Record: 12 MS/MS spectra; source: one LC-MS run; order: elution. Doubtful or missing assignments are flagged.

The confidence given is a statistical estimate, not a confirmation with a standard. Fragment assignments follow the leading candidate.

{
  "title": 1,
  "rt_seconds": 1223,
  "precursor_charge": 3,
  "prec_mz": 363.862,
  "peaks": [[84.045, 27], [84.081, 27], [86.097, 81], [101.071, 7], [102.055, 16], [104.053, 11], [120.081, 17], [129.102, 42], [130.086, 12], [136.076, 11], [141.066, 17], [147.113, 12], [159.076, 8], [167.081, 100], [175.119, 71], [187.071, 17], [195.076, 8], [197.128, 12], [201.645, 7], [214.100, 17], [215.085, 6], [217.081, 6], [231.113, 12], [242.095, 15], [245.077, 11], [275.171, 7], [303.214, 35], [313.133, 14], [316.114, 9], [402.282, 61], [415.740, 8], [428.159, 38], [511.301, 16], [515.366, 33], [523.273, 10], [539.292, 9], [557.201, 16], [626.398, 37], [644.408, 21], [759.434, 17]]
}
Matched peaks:
175.119  y1 +R
303.214  y2 +K
402.282  y3 +V
201.645  y3²⁺
515.366  y4 +I
644.408  y5 +E
759.434  y6 +D
415.740  y7²⁺ +A
626.398  y5-H2O
242.095  b2-H2O
313.133  b3-H2O
428.159  b4-H2O
557.201  b5-H2O
101.071  a1
159.076  int(AD-CO)
187.071  int(AD)
217.081  int(DE-CO)
245.077  int(DE)
316.114  int(ADE)
84.045  Imm-E-H2O
84.081  Imm-K-NH3
86.097  Imm-L/I
102.055  Imm-E
104.053  Imm-M
Top candidate: QMADEIVKR
Confidence: 99%
Calculated monoisotopic mass: 1088.5648 Da | Explained intensity: 66% | Backbone bonds with an ion: 7 of 8 | Protein: CamS sex pheromone cAM373 family protein (BG04_2580, A0A0B6ADF1) | Residues the ladder does not order: Q1-M2

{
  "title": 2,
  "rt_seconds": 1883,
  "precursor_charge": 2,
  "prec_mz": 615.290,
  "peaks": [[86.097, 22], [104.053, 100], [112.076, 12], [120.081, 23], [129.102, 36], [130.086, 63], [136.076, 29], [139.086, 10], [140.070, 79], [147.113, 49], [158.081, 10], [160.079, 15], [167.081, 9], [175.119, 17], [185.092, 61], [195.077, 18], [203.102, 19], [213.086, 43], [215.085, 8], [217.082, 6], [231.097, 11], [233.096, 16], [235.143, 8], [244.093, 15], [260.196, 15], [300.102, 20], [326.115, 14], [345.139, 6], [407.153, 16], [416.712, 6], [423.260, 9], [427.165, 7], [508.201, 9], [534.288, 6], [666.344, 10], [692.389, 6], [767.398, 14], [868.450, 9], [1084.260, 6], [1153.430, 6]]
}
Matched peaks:
147.113  y1 +K
260.196  y2 +I
423.260  y3 +Y
666.344  y5 +DQ
767.398  y6 +T
231.097  b2 +ET
129.102  y1-H2O
130.086  y1-NH3
534.288  y4-NH3
213.086  b2-H2O
203.102  a2
215.085  int(TM-H2O)
217.082  int(TD)
233.096  int(TM)
244.093  int(DQ)
345.139  int(TDQ)
407.153  int(DQY)
508.201  int(TDQY)
86.097  Imm-L/I
104.053  Imm-M
136.076  Imm-Y
Top candidate: ETMTTDQYIK
Confidence: 99%
Calculated monoisotopic mass: 1228.5646 Da | Explained intensity: 60% | Backbone bonds with an ion: 6 of 9 | Protein: Holliday junction branch migration complex subunit RuvA (ruvA, A0A0B6AMG2) | Residues the ladder does not order: E1-T2, M3-T4, D6-Q7

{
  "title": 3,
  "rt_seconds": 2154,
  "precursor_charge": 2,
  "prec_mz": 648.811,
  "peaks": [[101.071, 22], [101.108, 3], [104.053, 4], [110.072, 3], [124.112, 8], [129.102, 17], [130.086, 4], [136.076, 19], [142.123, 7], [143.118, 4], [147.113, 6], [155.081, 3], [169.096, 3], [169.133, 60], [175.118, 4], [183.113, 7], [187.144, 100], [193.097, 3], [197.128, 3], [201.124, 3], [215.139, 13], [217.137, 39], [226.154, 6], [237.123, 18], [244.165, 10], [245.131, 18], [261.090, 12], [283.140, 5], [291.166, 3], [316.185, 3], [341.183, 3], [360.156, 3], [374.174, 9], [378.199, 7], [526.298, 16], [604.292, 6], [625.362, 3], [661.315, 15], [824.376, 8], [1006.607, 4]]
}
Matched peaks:
147.113  y1 +K
291.166  y3 +SG
378.199  y4 +S
604.292  y6 +PE
661.315  y7 +G
824.376  y8 +Y
245.131  b2 +IM
374.174  b3 +E
129.102  y1-H2O
130.086  y1-NH3
217.137  a2
360.156  int(MEV)
101.108  Imm-K
104.053  Imm-M
136.076  Imm-Y
Top candidate: IMEVYGPESSGK
Confidence: 99%
Calculated monoisotopic mass: 1295.6068 Da | Explained intensity: 33% | Backbone bonds with an ion: 8 of 11 | Protein: Protein RecA (recA, A0A0B6AD62) | Residues the ladder does not order: I1-M2, P7-E8, S10-G11
Probably co-isolated: TITYQSEDGPVKVPANPK, charge 3, m/z 648.67; its peaks: b2 215.139, y2 244.165, b3 316.185, y5 526.298, y6 625.362, y10 1006.607

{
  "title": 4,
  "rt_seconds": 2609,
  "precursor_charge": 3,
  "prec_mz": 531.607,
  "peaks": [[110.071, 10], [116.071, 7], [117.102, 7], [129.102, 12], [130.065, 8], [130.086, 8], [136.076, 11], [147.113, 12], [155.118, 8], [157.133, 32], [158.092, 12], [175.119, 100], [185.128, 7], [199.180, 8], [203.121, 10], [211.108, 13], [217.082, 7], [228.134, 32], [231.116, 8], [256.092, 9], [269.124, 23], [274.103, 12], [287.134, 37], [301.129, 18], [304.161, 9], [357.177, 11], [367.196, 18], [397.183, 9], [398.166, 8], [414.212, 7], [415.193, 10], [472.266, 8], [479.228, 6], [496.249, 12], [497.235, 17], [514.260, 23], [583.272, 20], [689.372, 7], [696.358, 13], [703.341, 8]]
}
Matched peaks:
147.113  y1 +K
367.196  y3 +GY
583.272  y5 +SE
696.358  y6 +L
185.128  b2 +AI
129.102  y1-H2O
130.086  y1-NH3
157.133  a2
256.092  int(SEG-H2O)
274.103  int(SEG)
414.212  int(IYH)
110.071  Imm-H
136.076  Imm-Y
Top candidate: AIYHLNNALSEGYK
Confidence: 90%
Calculated monoisotopic mass: 1591.7995 Da | Explained intensity: 29% | Backbone bonds with an ion: 5 of 13 | Protein: Aspartokinase (BG04_1055, A0A0B6ADD9) | Residues the ladder does not order: A1-I2, Y3-A8, S10-E11, G12-Y13

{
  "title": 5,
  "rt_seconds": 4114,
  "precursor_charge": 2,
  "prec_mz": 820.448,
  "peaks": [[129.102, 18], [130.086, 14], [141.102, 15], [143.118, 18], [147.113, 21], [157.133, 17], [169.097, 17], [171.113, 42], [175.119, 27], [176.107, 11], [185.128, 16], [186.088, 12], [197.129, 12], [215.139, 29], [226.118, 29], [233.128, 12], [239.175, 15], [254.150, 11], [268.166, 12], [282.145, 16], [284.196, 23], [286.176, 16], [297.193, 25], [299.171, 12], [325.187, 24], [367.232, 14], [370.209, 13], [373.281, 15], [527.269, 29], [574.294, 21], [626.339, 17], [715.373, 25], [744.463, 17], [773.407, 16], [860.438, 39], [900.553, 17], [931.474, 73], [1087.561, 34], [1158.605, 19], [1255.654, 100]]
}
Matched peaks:
175.119  y1 +R
527.269  y5
626.339  y6 +V
773.407  y7 +F
860.438  y8 +S
931.474  y9 +A
1087.561  y11 +GV
1158.605  y12 +A
1255.654  y13 +P
171.113  b2 +VA
284.196  b3 +I
367.232  b4-H2O
143.118  a2
141.102  int(PA-CO)
169.097  int(PA)
197.129  int(IT-H2O)
215.139  int(IT)
226.118  int(PAG)
268.166  int(AIT-H2O)
286.176  int(AIT)
299.171  int(AGVA)
325.187  int(PAGV)
Top candidate: VAITPAGVASFVGTGHR
Confidence: 99%
Calculated monoisotopic mass: 1638.8842 Da | Explained intensity: 68% | Backbone bonds with an ion: 11 of 16 | Protein: Alanine dehydrogenase (ald, A0A0B6AYG6) | Residues the ladder does not order: V1-A2, G7-V8, G13-H16
Probably co-isolated: LAQGIEQGVGNSILIK, charge 2, m/z 820.47; its peaks: y1 147.113, b2 185.128, b4 370.209, y3 373.281, y7 744.463, y9 900.553

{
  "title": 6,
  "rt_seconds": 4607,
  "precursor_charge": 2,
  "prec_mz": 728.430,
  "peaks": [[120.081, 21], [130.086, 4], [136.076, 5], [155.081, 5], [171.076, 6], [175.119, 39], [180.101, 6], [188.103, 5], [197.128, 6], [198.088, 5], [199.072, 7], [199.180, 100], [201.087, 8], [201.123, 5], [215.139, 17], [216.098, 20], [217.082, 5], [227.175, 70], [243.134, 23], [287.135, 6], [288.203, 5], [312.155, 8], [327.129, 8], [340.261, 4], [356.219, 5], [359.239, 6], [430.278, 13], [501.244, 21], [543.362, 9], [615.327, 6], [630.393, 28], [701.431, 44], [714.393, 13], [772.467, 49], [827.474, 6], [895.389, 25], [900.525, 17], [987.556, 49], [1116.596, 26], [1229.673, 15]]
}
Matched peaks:
175.119  y1 +R
288.203  y2 +L
359.239  y3 +A
430.278  y4 +A
543.362  y5 +L
630.393  y6 +S
701.431  y7 +A
772.467  y8 +A
900.525  y9 +Q
987.556  y10 +S
1116.596  y11 +E
1229.673  y12 +I
227.175  b2 +II
340.261  b3 +I
199.180  a2
188.103  int(SQ-CO)
198.088  int(SQ-H2O)
199.072  int(ES-H2O)
201.123  int(SL)
215.139  int(IE-CO)
216.098  int(SQ)
217.082  int(ES)
243.134  int(IE)
287.135  int(SQA)
356.219  int(IIE)
Top candidate: IIIESQAASLAALR
Confidence: 99%
Calculated monoisotopic mass: 1454.8457 Da | Explained intensity: 79% | Backbone bonds with an ion: 12 of 13 | Protein: Bacterial regulatory s, gntR family protein (BG04_390, A0A0B6ACW1) | Residues the ladder does not order: none

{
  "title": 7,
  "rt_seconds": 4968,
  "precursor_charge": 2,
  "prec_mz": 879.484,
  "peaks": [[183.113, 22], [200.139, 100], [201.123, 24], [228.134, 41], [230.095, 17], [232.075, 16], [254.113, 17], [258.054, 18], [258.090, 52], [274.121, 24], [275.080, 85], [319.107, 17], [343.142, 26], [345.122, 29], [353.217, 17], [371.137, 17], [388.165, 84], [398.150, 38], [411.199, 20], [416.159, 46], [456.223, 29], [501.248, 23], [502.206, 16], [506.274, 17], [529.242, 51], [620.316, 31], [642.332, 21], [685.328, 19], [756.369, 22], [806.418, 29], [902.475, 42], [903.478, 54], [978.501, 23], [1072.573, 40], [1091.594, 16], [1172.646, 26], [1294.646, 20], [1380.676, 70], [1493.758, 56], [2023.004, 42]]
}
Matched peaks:
902.475  y8
1072.573  y10 +AV
201.123  b2 +IS
806.418  b15²⁺
200.139  y2-H2O
183.113  b2-H2O
456.223  b4-H2O
Top candidate: ISWSIVAVPSKDWAAK
Confidence: 90%
Calculated monoisotopic mass: 1756.9512 Da | Explained intensity: 21% | Backbone bonds with an ion: 4 of 15 | Protein: Thermophilic metalloprotease family protein (BG04_5395, A0A0B6ATK2) | Residues the ladder does not order: I1-S2, W3-V6, A7-V8, P9-A15

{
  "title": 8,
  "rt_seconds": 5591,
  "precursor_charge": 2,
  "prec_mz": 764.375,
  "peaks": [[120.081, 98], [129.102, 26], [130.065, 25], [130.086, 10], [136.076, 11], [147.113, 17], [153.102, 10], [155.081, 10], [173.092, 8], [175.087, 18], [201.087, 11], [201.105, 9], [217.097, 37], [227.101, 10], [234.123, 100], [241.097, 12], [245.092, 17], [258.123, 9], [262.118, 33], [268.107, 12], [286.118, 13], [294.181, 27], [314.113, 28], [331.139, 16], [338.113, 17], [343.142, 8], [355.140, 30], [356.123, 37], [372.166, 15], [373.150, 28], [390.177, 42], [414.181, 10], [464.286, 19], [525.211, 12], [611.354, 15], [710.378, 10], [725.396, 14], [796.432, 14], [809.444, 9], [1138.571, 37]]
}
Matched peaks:
147.113  y1 +K
294.181  y2 +F
464.286  y4 +GL
611.354  y5 +F
725.396  y6 +N
796.432  y7 +A
1138.571  y10 +PMN
262.118  b2 +NF
390.177  b3 +Q
129.102  y1-H2O
130.086  y1-NH3
245.092  b2-NH3
372.166  b3-H2O
373.150  b3-NH3
234.123  a2
343.142  int(PMN)
414.181  int(PMNA)
120.081  Imm-F
Top candidate: NFQPMNANFGLFK
Confidence: 99%
Calculated monoisotopic mass: 1526.7340 Da | Explained intensity: 60% | Backbone bonds with an ion: 8 of 12 | Protein: Methylenetetrahydrofolate--tRNA-(uracil-5-)-methyltransferase TrmFO (trmFO, A0A0B6ACS9) | Residues the ladder does not order: N1-F2, P4-N6, G10-L11

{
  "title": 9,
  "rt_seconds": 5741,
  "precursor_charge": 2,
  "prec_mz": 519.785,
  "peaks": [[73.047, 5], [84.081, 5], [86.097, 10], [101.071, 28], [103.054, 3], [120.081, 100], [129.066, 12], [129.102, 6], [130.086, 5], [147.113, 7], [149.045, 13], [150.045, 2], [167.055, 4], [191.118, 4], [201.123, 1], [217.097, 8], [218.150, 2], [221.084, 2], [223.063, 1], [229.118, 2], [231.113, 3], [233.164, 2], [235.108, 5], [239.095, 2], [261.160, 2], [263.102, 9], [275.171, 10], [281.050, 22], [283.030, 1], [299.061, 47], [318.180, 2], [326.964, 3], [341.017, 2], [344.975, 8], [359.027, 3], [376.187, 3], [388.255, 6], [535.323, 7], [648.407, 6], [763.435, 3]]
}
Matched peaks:
147.113  y1 +K
218.150  y2 +A
275.171  y3 +G
388.255  y4 +L
535.323  y5 +F
648.407  y6 +L
763.435  y7 +D
129.066  b2 +GA
129.102  y1-H2O
130.086  y1-NH3
201.123  y2-NH3
101.071  a2
229.118  int(DL)
233.164  int(LF-CO)
235.108  int(FD-CO)
261.160  int(LF)
263.102  int(FD)
318.180  int(FLG)
376.187  int(FDL)
84.081  Imm-K-NH3
86.097  Imm-L/I
120.081  Imm-F
Top candidate: GAFDLFLGAK
Confidence: 99%
Calculated monoisotopic mass: 1037.5546 Da | Explained intensity: 64% | Backbone bonds with an ion: 8 of 9 | Residues the ladder does not order: G1-A2

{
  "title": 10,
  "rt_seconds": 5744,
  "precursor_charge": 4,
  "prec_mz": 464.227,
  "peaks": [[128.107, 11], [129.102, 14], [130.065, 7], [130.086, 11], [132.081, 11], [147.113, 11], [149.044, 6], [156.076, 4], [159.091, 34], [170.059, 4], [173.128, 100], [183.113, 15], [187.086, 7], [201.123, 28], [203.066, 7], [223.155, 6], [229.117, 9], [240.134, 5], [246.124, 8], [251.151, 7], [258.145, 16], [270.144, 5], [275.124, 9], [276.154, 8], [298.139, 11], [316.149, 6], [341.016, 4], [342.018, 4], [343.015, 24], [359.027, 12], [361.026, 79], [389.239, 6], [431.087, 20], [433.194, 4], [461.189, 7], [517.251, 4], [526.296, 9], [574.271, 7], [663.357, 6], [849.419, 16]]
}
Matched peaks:
147.113  y1 +K
276.154  y2 +E
389.239  y3 +I
526.296  y4 +H
663.357  y5 +H
849.419  y7 +GE
201.123  b2 +SI
129.102  y1-H2O
130.086  y1-NH3
258.145  y2-H2O
183.113  b2-H2O
173.128  a2
203.066  int(DS)
223.155  int(HI-CO)
229.117  int(LD)
251.151  int(HI)
275.124  int(HH)
298.139  int(LDS-H2O)
316.149  int(LDS)
461.189  int(GEHH)
517.251  int(EHHI)
159.091  Imm-W
Top candidate: SILDSLCSWGEHHIEK
Confidence: 90%
Calculated monoisotopic mass: 1852.8778 Da | Explained intensity: 61% | Backbone bonds with an ion: 7 of 15 | Protein: Uncharacterized protein (BG04_3087, A0A0B6AYV1) | Residues the ladder does not order: S1-I2, L3-W9, G10-E11

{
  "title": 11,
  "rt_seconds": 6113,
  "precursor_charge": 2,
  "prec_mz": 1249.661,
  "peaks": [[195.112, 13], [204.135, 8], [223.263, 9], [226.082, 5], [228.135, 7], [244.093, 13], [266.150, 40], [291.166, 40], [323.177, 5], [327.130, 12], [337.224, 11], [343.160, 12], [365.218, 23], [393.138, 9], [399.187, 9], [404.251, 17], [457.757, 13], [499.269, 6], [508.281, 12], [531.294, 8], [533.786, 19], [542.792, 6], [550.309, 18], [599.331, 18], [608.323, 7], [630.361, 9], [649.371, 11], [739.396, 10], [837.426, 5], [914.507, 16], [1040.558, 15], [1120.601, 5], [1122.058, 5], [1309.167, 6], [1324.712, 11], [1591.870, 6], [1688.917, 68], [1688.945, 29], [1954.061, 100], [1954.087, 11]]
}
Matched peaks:
204.135  y2 +GK
291.166  y3 +S
404.251  y4 +I
739.396  y7 +STF
1040.558  y10 +TSL
1324.712  y13 +NAV
1591.870  y16 +PAV
1688.917  y17 +P
1954.061  y20 +PPA
228.135  b2 +VQ
343.160  b3 +D
195.112  int(PP)
244.093  int(QD)
266.150  int(PPA)
365.218  int(PPAV)
531.294  int(PPAPPA)
Top candidate: VQDTTPPAPPAVNAVTSLSTFISGK
Confidence: 45%
Lower-ranked matches: VQDTTPPAPPAVNAVTSLSTFLSGK 45%
Mass alone cannot separate the I and L versions.

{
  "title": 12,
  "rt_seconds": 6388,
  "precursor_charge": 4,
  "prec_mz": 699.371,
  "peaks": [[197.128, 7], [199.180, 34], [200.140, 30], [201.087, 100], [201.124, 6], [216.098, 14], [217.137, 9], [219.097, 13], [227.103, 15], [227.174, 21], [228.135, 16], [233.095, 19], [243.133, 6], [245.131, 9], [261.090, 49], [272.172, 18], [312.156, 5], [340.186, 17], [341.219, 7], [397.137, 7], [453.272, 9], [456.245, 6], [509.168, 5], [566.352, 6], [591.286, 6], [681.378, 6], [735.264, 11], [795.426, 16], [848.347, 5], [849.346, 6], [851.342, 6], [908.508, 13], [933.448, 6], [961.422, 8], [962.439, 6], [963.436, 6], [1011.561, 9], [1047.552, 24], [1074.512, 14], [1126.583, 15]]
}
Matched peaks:
217.137  y5³⁺
1011.561  y8 +TFN
1126.583  y9 +D
228.135  b2 +NL
341.219  b3 +L
200.140  a2
Top candidate: NLLSEIENLSQVNTIDTFNLFNKK
Confidence: 60%
Lower-ranked matches: another sequence or form 40%

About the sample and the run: The sample analysed here came from Priestia megaterium NBRC 15308 = ATCC 14581. Experimental condition: strain: NBRC 15308 (ATCC 14581). The proteins underwent trypsin digestion. Spectra were acquired on Q Exactive.